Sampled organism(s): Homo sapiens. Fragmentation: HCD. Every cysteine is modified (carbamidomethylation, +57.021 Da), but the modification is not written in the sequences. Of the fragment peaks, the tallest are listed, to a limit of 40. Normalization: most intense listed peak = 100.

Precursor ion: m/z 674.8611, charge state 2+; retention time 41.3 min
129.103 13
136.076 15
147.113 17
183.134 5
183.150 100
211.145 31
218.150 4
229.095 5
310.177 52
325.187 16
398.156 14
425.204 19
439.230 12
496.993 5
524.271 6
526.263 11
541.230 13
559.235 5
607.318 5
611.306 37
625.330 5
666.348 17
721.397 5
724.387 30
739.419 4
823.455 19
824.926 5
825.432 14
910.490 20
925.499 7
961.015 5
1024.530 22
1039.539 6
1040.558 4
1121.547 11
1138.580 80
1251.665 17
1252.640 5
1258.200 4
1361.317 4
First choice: PINNSVISVDYK - high
Mass error: +3.1 ppm | Matched intensity: 85% | Bond coverage: 11 of 11 | From protein: Dual specificity calcium/calmodulin-dependent 3',5'-cyclic nucleotide phosphodiesterase 1C (PDE1C, Q14123) | Order not shown by the fragments: none
Peak identities:
ion	m/z
y1-H2O	129.10
imm Y	136.08
y1	147.11
a2	183.15
b2	211.15
NN internal	229.10
y2	310.18
b3	325.19
y3	425.20
b4	439.23
y4	524.27
b5	526.26
b6-H2O	607.32
y5	611.31
b6	625.33
parent-NH3^2	666.35
y6	724.39
y7	823.46
y8	910.49
y9	1024.53
b10	1039.54
y10-NH3	1121.55
y10	1138.58
y11	1251.67